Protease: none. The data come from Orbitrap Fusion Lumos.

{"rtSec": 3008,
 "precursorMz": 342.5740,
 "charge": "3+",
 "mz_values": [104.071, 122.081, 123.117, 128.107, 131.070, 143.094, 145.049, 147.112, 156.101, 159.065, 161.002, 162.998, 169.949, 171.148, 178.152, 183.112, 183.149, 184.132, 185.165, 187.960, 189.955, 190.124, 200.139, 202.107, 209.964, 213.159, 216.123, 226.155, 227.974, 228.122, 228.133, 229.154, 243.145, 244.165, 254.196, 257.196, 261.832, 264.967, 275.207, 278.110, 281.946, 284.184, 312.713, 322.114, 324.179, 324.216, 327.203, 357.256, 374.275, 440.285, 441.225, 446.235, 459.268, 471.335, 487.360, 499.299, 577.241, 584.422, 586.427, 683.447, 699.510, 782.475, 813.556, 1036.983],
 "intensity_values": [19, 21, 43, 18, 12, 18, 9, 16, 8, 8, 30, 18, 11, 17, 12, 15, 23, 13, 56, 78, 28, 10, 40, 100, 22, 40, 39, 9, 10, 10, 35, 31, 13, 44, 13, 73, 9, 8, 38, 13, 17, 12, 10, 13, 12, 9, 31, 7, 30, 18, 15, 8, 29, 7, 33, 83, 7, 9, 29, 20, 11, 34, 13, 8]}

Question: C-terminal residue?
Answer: The residue is lysine (K).

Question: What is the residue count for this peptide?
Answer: Number of residues: 9.

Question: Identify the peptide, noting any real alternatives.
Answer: VLNLVIVKK - 0.99

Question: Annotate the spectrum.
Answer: {"y2-H2O": 257.196, "a2": 185.165, "b2": 213.159, "y2": 275.207, "y4": 487.360, "b3": 327.203, "y3": 374.275, "y5": 586.427, "b4": 440.285, "y1": 147.112, "y7": 813.556, "y6": 699.510}

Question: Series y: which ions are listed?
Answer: y1, y2, y3, y4, y5, y6 and y7.

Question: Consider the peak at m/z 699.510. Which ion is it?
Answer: Ion y6 is the peak at m/z 699.510: the last 6 residues (LVIVKK), charge 1+.